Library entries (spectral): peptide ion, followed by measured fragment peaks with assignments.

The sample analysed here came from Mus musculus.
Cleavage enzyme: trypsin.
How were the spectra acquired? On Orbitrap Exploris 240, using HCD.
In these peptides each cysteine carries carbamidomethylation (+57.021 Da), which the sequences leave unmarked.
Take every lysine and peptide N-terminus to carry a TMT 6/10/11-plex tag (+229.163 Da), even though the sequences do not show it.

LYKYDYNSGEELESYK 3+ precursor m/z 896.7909
```
- 136.074|8 imm. Y
- 173.147|6
- 175.154|4
- 176.157|5
- 188.157|7
- 215.135|5
- 230.166|87 cleaved tag
- 315.254|14 a1
- 343.249|21 b1
- 376.270|34 y1
- 418.287|7
- 432.285|10 b3^2+
- 499.817|8
- 506.310|13 b2
- 513.816|6 b4^2+
- 535.335|6
- 539.330|29 y2
- 570.824|4
- 571.327|100 b5^2+
- 626.361|62 y3
- 638.860|5
- 652.858|12 b6^2+
- 695.881|12
- 705.439|4
- 706.437|6
- 709.877|28 b7^2+
- 737.391|8 y4-H2O
- 739.395|8
- 753.393|7 b8^2+
- 753.893|9 b8^2+ M+1
- 755.401|42 y4
- 773.396|4 b9-NH3^2+
- 781.904|14 b9^2+
- 799.406|7 internal YKYD
- 832.424|15
- 846.423|32 b10^2+
- 863.560|9 b3
- 868.483|28 y5
- 890.787|4 parent-H2O^3+
- 891.116|7 parent-NH3^3+
- 902.432|5 b11-NH3^2+
- 910.943|29 b11^2+
- 912.483|5
- 967.490|6 b12^2+
- 967.986|8 b12^2+ M+1
- 979.511|5 y6-H2O
- 983.525|10
- 984.523|17
- 987.531|9
- 997.523|17 y6
- 1032.002|7 b13^2+
- 1126.564|5 y7
- 1141.646|19 b5
- 1174.062|6
- 1183.583|14 y8
- 1257.110|4
- 1257.611|7
- 1265.624|7
- 1266.120|18
- 1270.614|12 y9
- 1384.658|6 y10
- 1418.753|6 b7
- 1547.716|13 y11
- 1662.746|5 y12
```
How sure: 99%